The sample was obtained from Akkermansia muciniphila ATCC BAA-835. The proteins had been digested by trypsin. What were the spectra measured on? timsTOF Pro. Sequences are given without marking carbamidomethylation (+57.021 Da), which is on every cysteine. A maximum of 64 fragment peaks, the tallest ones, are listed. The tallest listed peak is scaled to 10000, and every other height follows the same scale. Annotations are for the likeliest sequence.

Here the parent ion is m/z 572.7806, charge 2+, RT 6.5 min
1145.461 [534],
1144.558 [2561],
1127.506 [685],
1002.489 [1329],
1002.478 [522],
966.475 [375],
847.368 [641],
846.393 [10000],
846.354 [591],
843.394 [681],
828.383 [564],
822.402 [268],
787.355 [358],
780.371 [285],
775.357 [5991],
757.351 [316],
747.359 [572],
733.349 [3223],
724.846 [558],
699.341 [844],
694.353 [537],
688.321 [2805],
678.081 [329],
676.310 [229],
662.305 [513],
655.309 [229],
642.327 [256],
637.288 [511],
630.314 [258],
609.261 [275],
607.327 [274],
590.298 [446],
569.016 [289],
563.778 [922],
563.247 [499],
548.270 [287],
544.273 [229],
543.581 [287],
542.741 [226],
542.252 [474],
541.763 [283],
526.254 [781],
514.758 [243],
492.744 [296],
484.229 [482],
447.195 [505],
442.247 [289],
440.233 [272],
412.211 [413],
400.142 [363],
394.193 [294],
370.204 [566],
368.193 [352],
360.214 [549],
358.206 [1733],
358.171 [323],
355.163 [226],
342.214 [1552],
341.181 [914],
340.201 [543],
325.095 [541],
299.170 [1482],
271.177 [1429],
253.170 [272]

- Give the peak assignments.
  271.18 -> a4+, 299.17 -> b4+, 341.18 -> y3-NH3+, 342.21 -> a5+, 358.21 -> y3+, 370.20 -> b5+, 492.74 -> y11-H2O++, 526.25 -> y5-H2O+, 544.27 -> y5+, 563.78 -> prec-H2O++, 688.32 -> y7+, 757.35 -> y8-H2O+, 775.36 -> y8+, 787.36 -> b10+, 828.38 -> y9-H2O+, 846.39 -> y9+, 1002.49 -> y11+, 1144.56 -> prec+

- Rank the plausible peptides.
  AAGVASGSGEPNK
Confidence: 0.99

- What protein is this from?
  Large ribosomal subunit protein uL11 (rplK, B2UQY6), residues 82 to 94.

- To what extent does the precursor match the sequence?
  A theoretical m/z of 572.7833 puts the error at -4.7 ppm.

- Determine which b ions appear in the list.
  b4, b5 and b10.

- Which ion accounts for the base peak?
  Peak at m/z 846.393, assigned y9+: the last 9 residues (ASGSGEPNK), charge 1+.